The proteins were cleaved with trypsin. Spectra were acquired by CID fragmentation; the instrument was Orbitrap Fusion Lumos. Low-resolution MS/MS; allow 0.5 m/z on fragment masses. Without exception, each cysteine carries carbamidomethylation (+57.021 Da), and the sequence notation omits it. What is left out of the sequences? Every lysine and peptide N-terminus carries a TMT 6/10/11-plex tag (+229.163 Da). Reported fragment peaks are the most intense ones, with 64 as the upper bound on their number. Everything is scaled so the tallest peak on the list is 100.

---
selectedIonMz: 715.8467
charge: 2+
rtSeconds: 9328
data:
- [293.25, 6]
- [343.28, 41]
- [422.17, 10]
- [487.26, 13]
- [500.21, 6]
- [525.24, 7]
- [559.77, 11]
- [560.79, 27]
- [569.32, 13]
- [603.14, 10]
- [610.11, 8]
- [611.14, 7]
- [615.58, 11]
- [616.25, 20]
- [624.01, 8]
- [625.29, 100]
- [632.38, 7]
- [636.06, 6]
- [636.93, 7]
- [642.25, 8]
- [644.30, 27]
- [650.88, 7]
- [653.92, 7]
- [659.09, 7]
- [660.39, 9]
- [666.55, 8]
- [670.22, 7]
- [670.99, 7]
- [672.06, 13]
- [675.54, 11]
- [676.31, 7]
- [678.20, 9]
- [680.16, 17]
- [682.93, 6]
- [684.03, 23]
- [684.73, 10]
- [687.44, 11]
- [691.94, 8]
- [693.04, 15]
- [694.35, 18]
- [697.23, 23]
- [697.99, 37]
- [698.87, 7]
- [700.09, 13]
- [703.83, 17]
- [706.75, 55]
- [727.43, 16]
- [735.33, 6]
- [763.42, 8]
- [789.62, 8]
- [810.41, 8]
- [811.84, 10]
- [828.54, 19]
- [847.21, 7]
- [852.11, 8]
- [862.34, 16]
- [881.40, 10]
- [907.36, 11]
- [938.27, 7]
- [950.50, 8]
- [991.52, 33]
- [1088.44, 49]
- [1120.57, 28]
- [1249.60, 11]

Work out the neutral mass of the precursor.
Subtract 1.00728 from the m/z and multiply the result by 2: 1429.679 Da.

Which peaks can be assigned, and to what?
343.28 b_1, 422.17 y_3-H2O or b_2-H2O, 569.32 b_3, 603.14 y_4, 706.75 p-H2O(2+), 727.43 b_5, 810.41 b_6-H2O, 828.54 b_6, 862.34 y_7, 991.52 b_7 or y_8, 1088.44 y_9, 1120.57 b_8, 1249.60 b_9

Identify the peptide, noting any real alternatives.
1) LPEGTTYEEY: 99%

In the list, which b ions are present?
b1, b3, b5, b6, b8 and b9.

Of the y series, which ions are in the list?
y4, y7 and y9.

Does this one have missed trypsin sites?
There are none.

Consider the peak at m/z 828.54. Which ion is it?
The peak at m/z 828.54 is assigned to b_6, which represents the first 6 residues (LPEGTT), charge 1+.